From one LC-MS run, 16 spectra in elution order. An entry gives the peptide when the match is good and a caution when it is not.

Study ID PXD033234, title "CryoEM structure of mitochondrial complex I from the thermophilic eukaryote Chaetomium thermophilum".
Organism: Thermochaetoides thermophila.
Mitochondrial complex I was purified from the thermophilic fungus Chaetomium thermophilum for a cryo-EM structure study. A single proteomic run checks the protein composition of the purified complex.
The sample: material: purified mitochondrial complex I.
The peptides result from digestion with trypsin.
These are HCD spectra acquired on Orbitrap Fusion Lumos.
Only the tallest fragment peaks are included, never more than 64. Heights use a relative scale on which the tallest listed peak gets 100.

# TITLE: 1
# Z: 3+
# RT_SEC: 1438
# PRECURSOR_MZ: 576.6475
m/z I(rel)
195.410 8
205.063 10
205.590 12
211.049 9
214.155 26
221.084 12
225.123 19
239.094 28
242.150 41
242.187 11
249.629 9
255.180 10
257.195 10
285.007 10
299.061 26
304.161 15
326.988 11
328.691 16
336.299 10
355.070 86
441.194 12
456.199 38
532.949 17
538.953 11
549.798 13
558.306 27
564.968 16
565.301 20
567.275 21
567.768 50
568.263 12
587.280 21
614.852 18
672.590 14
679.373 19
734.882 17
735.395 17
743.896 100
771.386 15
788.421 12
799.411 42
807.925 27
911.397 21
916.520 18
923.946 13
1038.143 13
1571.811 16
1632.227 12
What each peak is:
304.161 y2
788.421 y6
916.520 y7
558.306 y9++
614.852 y10++
679.373 y11++
743.896 y12++
807.925 y13++
538.953 y13+++
242.150 b2
328.691 y5-NH3++
549.798 y9-NH3++
734.882 y12-H2O++
799.411 y13-NH3++
225.123 b2-NH3
214.155 a2
242.187 internal-KI
Assignment: LQEELAQKDQKIER
Posterior probability: 99%
Elemental formula: C73H126N22O26; Protein match: GRIP domain-containing protein (CTHT_0011310, G0S0U9); Residues the ladder does not order: A6-Q7, D9-I12, E13-R14

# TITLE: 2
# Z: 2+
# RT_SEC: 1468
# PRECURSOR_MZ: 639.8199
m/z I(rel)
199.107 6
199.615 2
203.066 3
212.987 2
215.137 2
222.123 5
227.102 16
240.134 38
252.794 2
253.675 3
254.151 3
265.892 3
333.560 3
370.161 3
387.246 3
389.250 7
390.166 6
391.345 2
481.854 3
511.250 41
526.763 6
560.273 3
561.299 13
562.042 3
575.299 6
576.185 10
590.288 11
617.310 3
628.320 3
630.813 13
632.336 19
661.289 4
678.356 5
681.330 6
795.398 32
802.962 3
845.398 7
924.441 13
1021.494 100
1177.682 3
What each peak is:
389.250 y3
561.299 y5
632.336 y6
795.398 y7
924.441 y8
1021.494 y9
511.250 y9++
575.299 y10++
240.134 b2-H2O
630.813 precursor-H2O++
199.107 internal-PE-CO
215.137 internal-TL
227.102 internal-PE
390.166 internal-PEY
Assignment: EKPEYAGDTLR
Posterior probability: 99%
Elemental formula: C55H87N15O20; Protein match: KOW domain-containing protein (CTHT_0013660, G0S1H9); Residues the ladder does not order: G7-D8, T9-R11

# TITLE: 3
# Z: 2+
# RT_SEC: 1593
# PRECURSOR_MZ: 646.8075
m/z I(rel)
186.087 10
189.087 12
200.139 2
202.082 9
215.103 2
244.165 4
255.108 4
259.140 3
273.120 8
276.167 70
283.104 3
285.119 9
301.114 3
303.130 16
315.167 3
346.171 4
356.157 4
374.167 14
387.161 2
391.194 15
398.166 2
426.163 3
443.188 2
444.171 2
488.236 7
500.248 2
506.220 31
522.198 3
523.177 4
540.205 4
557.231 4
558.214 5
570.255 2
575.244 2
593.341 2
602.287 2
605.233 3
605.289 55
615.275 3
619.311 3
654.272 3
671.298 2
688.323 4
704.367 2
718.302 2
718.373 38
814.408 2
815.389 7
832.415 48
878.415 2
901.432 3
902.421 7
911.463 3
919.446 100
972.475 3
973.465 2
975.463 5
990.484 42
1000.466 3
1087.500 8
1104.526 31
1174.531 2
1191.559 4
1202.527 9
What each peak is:
276.167 y2
391.194 y3
506.220 y4
605.289 y5
718.373 y6
832.415 y7
919.446 y8
990.484 y9
1104.526 y10
1191.559 y11
189.087 b2
303.130 b3
374.167 b4
575.244 b6
688.323 b7
902.421 b9
259.140 y2-NH3
814.408 y7-H2O
815.389 y7-NH3
901.432 y8-H2O
972.475 y9-H2O
973.465 y9-NH3
1087.500 y10-NH3
1174.531 y11-NH3
285.119 b3-H2O
356.157 b4-H2O
443.188 b5-H2O
444.171 b5-NH3
557.231 b6-H2O
558.214 b6-NH3
671.298 b7-NH3
346.171 a4
186.087 internal-NA
202.082 internal-SN
215.103 internal-VD
255.108 internal-SNA-H2O
273.120 internal-SNA
315.167 internal-SNL
387.161 internal-NASN
Assignment: TSNASNLVDDTR
Posterior probability: 99%
Elemental formula: C50H85N17O23; Protein match: Uncharacterized protein (CTHT_0054260, G0SBP0); Residues the ladder does not order: T11-R12

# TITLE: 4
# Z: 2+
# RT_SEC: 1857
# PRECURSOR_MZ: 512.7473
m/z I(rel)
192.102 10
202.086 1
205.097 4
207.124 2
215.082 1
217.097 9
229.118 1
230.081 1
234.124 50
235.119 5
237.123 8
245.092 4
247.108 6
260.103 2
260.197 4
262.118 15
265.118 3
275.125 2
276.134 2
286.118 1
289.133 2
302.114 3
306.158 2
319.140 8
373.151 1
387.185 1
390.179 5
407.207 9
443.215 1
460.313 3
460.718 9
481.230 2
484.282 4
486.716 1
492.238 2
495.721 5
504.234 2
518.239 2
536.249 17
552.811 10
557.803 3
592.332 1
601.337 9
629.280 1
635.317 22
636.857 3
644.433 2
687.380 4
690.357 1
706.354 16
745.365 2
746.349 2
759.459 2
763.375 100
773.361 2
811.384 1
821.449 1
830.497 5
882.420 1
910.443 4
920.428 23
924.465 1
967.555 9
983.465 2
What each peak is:
306.158 y2
407.207 y3
536.249 y4
635.317 y5
706.354 y6
763.375 y7
910.443 y8
262.118 b2
319.140 b3
390.179 b4
289.133 y2-NH3
518.239 y4-H2O
745.365 y7-H2O
746.349 y7-NH3
245.092 b2-NH3
302.114 b3-NH3
373.151 b4-NH3
234.124 a2
504.234 precursor-NH3++
205.097 internal-FG
229.118 internal-VE
276.134 internal-FGA
Assignment: NFGAVETMR
Posterior probability: 99%
Elemental formula: C43H69N13O14S; Protein match: Putative integral membrane protein (CTHT_0001930, G0RZ72); Residues the ladder does not order: M8-R9

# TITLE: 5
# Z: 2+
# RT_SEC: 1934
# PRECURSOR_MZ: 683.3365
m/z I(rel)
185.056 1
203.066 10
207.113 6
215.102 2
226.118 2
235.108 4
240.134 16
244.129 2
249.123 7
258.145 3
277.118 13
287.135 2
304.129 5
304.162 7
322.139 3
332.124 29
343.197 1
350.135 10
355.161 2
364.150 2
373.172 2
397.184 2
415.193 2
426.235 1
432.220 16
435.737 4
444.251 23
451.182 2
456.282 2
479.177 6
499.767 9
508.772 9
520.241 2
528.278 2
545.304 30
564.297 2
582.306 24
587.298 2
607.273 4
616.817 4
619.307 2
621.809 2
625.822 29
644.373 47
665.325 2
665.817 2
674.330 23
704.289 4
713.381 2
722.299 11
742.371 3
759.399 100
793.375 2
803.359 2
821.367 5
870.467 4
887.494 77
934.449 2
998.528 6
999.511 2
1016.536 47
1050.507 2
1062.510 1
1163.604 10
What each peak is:
304.162 y2
432.220 y3
545.304 y4
644.373 y5
759.399 y6
887.494 y7
444.251 y7++
1016.536 y8
508.772 y8++
1163.604 y9
582.306 y9++
625.822 y10++
203.066 b2
350.135 b3
479.177 b4
607.273 b5
722.299 b6
821.367 b7
934.449 b8
1062.510 b9
287.135 y2-NH3
415.193 y3-NH3
528.278 y4-NH3
742.371 y6-NH3
870.467 y7-NH3
435.737 y7-NH3++
998.528 y8-H2O
999.511 y8-NH3
499.767 y8-H2O++
616.817 y10-H2O++
185.056 b2-H2O
332.124 b3-H2O
704.289 b6-H2O
803.359 b7-H2O
322.139 a3
451.182 a4
793.375 a7
674.330 precursor-H2O++
207.113 internal-SF-CO
215.102 internal-DV
235.108 internal-SF
240.134 internal-EK-H2O
244.129 internal-KD
249.123 internal-FE-CO
258.145 internal-EK
277.118 internal-FE
343.197 internal-KDV
355.161 internal-EKD-H2O
364.150 internal-SFE
373.172 internal-EKD
456.282 internal-KDVL
520.241 internal-FEKD
Assignment: DSFEKDVLQER
Posterior probability: 99%
Elemental formula: C58H92N16O22; Protein match: amidase (CTHT_0059210, G0SD75); Residues the ladder does not order: E10-R11

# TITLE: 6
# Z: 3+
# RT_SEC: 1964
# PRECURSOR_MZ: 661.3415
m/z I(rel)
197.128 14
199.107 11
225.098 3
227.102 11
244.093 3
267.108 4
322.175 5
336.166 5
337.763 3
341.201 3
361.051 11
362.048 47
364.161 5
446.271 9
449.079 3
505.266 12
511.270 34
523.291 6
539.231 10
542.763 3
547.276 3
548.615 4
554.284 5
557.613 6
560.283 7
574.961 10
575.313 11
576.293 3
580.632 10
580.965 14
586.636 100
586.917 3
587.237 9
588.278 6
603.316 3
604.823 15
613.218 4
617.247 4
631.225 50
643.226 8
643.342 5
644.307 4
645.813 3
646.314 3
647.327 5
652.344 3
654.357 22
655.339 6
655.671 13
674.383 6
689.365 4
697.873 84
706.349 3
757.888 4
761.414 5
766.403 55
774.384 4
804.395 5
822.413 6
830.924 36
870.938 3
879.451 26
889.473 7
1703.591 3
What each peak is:
446.271 y4
575.313 y5
674.383 y6
761.414 y7
889.473 y8
523.291 y9++
604.823 y10++
654.357 y11++
697.873 y12++
766.403 y13++
830.924 y14++
554.284 y14+++
879.451 y15++
586.636 y15+++
322.175 b3
588.278 b5
774.384 b7
547.276 b9++
804.395 b14++
689.365 y12-NH3++
757.888 y13-NH3++
822.413 y14-NH3++
870.938 y15-NH3++
645.813 b11-H2O++
197.128 a2
560.283 a5
655.339 precursor-H2O+++
655.671 precursor-NH3+++
199.107 internal-PE-CO
225.098 internal-HS
227.102 internal-PE
267.108 internal-EH
364.161 internal-PEH
646.314 b11-H2O++ 13C
Assignment: [-17.0265]-QIPEHSVYRQSVEAVTR
Posterior probability: 99%
Elemental formula: C86H136N26O28; Protein match: NADH-ubiquinone oxidoreductase-like protein (CTHT_0029890, G0S8H4); Residues the ladder does not order: Q1-I2, V15-R17

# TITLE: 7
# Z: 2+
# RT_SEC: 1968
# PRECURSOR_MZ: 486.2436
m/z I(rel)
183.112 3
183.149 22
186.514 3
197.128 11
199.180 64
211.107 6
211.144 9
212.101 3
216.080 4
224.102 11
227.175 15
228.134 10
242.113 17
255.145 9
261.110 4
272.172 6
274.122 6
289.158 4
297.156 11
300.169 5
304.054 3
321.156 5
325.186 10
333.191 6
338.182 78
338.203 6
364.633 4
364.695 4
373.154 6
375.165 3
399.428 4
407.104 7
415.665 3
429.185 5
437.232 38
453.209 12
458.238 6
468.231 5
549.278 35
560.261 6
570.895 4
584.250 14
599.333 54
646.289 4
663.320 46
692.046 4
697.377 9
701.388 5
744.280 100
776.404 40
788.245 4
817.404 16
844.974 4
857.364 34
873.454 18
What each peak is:
272.172 y2
599.333 y5
300.169 y5++
817.404 y7
242.113 b3
373.154 b4
255.145 y2-NH3
224.102 b3-H2O
Assignment: GPSMPVMPR
Posterior probability: 98%
Elemental formula: C41H70N12O11S2; Protein match: Uncharacterized protein (CTHT_0019780, G0S360); Residues the ladder does not order: G1-P2, P5-M7, P8-R9
Probably mixed in: ILC[+57.0215]MDYR/2 at m/z 485.73, with b2 227.175, y2 338.182, y3 453.209, y4 584.250, y5 744.280, y6 857.364

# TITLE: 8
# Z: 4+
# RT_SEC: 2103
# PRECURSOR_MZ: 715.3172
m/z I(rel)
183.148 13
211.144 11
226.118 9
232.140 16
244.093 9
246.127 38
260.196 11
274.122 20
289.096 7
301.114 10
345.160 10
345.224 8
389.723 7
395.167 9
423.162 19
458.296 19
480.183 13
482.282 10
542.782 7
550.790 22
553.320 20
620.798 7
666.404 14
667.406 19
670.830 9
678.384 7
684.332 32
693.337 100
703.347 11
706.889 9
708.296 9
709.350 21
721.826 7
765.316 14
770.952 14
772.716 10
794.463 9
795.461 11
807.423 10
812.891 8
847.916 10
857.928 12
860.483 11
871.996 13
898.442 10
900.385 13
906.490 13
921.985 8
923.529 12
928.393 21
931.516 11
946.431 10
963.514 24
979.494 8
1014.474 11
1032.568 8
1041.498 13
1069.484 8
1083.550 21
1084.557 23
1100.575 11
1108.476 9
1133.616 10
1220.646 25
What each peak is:
1041.498 y10
847.916 y16++
898.442 y17++
274.122 b2
345.160 b3
1069.484 y20-H2O++
900.385 b16-H2O++
246.127 a2
Assignment: C[+57.0215]LADNEEC[+57.0215]ATAAHNFLLDEGHQASGK
Posterior probability: 60%
Probably mixed in: ANDKNESSVIC[+57.0215]QQLAHLGR/3 at m/z 714.02, with y2 232.140, b3 301.114, y3 345.224, y4 482.282, y5 553.320, y6 666.404, y7 794.463

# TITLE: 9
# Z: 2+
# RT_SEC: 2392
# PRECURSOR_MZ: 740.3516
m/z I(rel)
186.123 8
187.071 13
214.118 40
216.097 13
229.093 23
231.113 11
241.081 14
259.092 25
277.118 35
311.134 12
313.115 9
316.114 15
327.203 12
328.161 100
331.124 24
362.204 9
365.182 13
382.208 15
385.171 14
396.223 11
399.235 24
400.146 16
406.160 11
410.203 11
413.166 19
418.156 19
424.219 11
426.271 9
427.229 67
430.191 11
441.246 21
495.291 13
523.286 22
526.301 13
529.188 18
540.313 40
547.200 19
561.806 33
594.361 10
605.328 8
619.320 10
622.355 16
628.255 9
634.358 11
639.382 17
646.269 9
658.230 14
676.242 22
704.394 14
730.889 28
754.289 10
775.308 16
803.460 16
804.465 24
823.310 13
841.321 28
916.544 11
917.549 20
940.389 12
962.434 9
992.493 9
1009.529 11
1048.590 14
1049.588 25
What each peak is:
754.289 y7
841.321 y8
940.389 y9
214.118 b2
328.161 b3
427.229 b4
540.313 b5
639.382 b6
277.118 y2-H2O
406.160 y3-H2O
823.310 y8-H2O
311.134 b3-NH3
410.203 b4-NH3
523.286 b5-NH3
622.355 b6-NH3
186.123 a2
399.235 a4
316.114 internal-GEE
327.203 internal-NVI
426.271 internal-NVIV
441.246 internal-NNVI
Assignment: VNNVIVSGSGEEEF
Posterior probability: 90%
Elemental formula: C63H98N16O25; Protein match: T-complex protein 1 subunit epsilon (CTHT_0044220, G0S918); Residues the ladder does not order: V1-N2, G8-F14
Probably mixed in: QSDVMIVAGTLTNK/2 at m/z 738.89, with b2 216.097, b3 331.124, y3 362.204, b4 430.191, y7 704.394, y8 803.460, y9 916.544

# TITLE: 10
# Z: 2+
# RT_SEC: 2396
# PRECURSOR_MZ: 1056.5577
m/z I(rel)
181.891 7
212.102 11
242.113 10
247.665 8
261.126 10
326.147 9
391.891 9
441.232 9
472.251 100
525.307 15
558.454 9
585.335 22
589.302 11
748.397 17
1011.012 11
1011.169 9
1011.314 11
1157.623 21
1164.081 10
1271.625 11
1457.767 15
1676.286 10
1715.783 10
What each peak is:
472.251 y5
585.335 y6
748.397 y7
1157.623 y11
212.102 internal-NP
326.147 internal-NNP
Assignment: EIAQTLANNPNVVYLPGGNK
Posterior probability: 60%

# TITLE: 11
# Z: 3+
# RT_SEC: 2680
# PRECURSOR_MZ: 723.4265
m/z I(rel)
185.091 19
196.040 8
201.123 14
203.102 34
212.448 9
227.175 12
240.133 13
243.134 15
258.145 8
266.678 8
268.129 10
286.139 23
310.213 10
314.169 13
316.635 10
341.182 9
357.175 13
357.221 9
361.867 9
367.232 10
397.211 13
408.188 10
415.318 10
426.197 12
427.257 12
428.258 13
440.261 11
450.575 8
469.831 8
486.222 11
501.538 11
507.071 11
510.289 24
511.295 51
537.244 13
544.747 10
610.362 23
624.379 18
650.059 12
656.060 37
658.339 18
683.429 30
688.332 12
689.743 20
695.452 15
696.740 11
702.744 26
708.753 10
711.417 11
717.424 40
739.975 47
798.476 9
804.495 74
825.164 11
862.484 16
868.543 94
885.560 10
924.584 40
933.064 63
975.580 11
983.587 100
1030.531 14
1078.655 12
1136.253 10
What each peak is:
924.584 y8
683.429 y12++
739.975 y13++
804.495 y14++
868.543 y15++
933.064 y16++
983.587 y17++
656.060 y17+++
689.743 y18+++
203.102 b2
185.091 b2-H2O
286.139 b3-H2O
717.424 precursor-H2O+++
227.175 internal-IL
240.133 internal-EK-H2O
243.134 internal-EL
258.145 internal-EK
427.257 internal-AILE
Assignment: TTTEKELTALRPAILEIIR
Posterior probability: 90%
Elemental formula: C96H170N26O30; Protein match: Uncharacterized protein (CTHT_0040070, G0S8R5); Residues the ladder does not order: T8-R11, P12-R19

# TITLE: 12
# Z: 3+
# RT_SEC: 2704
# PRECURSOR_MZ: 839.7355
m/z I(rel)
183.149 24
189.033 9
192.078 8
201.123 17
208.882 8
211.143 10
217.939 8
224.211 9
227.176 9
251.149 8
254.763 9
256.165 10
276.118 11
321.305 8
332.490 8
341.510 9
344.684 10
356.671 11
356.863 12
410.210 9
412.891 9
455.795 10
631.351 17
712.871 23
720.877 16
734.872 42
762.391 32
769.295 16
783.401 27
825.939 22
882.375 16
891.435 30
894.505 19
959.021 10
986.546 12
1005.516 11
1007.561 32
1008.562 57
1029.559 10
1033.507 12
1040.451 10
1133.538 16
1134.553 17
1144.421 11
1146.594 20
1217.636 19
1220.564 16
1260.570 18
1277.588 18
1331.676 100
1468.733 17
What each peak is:
631.351 y5
762.391 y6
891.435 y7
1133.538 y9
1220.564 y10
1277.588 y11
276.118 b3
1260.570 y11-NH3
Assignment: TSSYLDLSPLYGSNQEMQNTIR
Posterior probability: 90%
Elemental formula: C107H169N29O39S; Protein match: Fatty acid oxygenase-like protein (CTHT_0019380, G0S322); Residues the ladder does not order: T1-S3, Y4-Y11, N14-Q15, Q18-R22

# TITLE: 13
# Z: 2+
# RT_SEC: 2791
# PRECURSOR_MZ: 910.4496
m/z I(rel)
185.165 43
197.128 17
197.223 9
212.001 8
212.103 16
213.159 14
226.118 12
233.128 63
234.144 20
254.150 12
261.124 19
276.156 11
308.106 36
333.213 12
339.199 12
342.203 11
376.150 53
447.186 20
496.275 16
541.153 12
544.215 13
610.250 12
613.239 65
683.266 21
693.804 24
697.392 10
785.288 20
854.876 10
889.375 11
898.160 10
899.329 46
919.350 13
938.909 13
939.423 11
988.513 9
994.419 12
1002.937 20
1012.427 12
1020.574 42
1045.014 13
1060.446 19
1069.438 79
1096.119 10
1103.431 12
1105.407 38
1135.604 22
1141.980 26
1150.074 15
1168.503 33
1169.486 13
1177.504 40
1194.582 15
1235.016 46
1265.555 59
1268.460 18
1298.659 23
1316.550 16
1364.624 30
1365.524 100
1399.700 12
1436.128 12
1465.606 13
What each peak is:
234.144 y2
333.213 y3
496.275 y4
1020.574 y9
1135.604 y10
1298.659 y11
1399.700 y12
308.106 b2
Assignment: FC[+57.0215]LTYDPNSLIYVSK
Posterior probability: 90%
Elemental formula: C84H126N18O25S; Protein match: Homoserine O-acetyltransferase-like protein (CTHT_0004280, G0RZU9); Residues the ladder does not order: F1-C2, P7-I11, S14-K15

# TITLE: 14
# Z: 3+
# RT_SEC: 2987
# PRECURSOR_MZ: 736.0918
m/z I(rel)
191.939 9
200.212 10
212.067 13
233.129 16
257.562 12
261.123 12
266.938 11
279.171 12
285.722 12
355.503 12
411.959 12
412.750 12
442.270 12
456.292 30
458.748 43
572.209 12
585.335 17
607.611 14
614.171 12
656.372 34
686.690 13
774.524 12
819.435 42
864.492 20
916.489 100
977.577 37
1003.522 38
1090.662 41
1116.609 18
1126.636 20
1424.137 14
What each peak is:
456.292 y4
585.335 y5
656.372 y6
819.435 y7
916.489 y8
458.748 y8++
1003.522 y9
1116.609 y10
864.492 b8
977.577 b9
1090.662 b10
233.129 internal-PY-CO
261.123 internal-PY
Assignment: ASLTLLHQILLSPYAEPLAR
Posterior probability: 90%
Elemental formula: C102H168N26O28; Protein match: Uncharacterized protein (CTHT_0067380, G0SGS4); Residues the ladder does not order: A1-Q8, P17-R20

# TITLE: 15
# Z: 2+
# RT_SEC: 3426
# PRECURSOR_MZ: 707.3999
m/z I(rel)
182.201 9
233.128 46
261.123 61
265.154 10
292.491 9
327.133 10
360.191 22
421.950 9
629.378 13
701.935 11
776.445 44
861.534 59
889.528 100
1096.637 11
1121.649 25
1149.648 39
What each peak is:
265.154 y2
629.378 b5
776.445 b6
889.528 b7
1149.648 b9
861.534 a7
1121.649 a9
233.128 internal-PY-CO
261.123 internal-PY
360.191 internal-VPY
Assignment: RVPYLFIPYVF
Posterior probability: 90%
Elemental formula: C74H104N14O14; Protein match: Delta(24(24(1)))-sterol reductase (CTHT_0066940, G0SGN2); Residues the ladder does not order: R1-L5, P8-Y9, V10-F11

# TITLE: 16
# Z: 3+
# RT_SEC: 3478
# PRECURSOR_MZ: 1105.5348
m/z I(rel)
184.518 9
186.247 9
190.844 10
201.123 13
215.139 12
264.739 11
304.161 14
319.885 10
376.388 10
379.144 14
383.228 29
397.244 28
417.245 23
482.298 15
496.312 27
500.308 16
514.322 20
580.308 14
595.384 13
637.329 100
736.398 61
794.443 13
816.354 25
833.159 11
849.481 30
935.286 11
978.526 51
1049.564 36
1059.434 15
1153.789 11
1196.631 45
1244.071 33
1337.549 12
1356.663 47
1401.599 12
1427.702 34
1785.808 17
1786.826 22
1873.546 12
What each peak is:
304.161 y2
417.245 y3
580.308 y4
637.329 y5
736.398 y6
849.481 y7
978.526 y8
1049.564 y9
1196.631 y10
1356.663 y11
1427.702 y12
1785.808 y15
201.123 b2
514.322 b5
397.244 b4-H2O
496.312 b5-H2O
595.384 b6-H2O
215.139 internal-LT
379.144 internal-AC[+57.0215]F
1786.826 y15 13C
Assignment: ISLTVVDTPGFGDNIDNEAC[+57.0215]FAEIVGYLER
Posterior probability: 90%
Elemental formula: C146H224N36O50S; Protein match: Septin-type G domain-containing protein (CTHT_0011000, G0S0R8); Residues the ladder does not order: I1-S2, L3-V5, V6-I15, D16-E18, E29-R30